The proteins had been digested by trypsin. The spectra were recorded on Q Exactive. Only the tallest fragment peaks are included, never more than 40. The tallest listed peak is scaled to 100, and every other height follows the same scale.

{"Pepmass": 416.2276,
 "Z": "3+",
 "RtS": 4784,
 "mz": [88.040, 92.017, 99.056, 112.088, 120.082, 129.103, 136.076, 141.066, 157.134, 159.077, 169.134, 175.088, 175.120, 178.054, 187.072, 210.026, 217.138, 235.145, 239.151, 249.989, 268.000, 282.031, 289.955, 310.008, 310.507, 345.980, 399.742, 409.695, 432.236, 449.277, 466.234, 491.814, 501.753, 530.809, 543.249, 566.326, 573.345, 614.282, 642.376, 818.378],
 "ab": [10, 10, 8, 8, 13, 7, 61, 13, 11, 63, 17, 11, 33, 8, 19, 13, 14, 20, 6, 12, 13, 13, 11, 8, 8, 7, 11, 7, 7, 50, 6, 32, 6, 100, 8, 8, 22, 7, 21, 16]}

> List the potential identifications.
DAYVRPIAWR - 99%

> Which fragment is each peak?
88.040 (a1), 112.088 (R-17 immonium), 136.076 (Y immonium), 159.077 (a2), 175.120 (y1), 187.072 (b2), 399.742 (y6^2), 432.236 (y3), 449.277 (y7^2), 530.809 (y8^2), 566.326 (y9^2), 642.376 (y5)

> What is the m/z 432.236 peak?
mz=432.236; ion=y3; description=the last 3 residues (AWR), charge 1+